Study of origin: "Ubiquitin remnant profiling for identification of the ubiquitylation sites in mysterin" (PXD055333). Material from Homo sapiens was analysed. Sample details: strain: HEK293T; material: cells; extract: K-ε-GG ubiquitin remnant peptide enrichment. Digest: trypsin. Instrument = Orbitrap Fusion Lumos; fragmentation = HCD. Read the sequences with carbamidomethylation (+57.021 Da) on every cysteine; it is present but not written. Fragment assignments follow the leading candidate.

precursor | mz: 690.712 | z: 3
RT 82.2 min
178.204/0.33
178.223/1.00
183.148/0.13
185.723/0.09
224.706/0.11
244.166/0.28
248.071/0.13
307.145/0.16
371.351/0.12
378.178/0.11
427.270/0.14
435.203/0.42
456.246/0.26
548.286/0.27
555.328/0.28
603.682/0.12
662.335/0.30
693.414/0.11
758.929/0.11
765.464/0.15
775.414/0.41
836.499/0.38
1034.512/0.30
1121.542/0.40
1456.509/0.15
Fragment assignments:
- y2, 307.145
- y3, 378.178
- y4, 435.203
- y5, 548.286
- y6, 662.335
- y7, 775.414
- y9, 1034.512
- y10, 1121.542
- b3, 427.270
- b4, 555.328
- b6, 765.464
- b7, 836.499
- internal SC, 248.071
Possible identities:
1. AK(gg)LQPIALSCVLNIGACK, high
Mods: a diglycine remnant of ubiquitin on K2 | Chemical formula: C89H156N26O26S2 | Monoisotopic mass: 2069.1126 Da | Share of listed intensity explained: 55% | Bond coverage: 12 of 17 | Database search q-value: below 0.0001 | From protein: Peptidyl-prolyl cis-trans isomerase D (PPID, Q08752) | Species: Homo sapiens | Observed mass: 2069.114 Da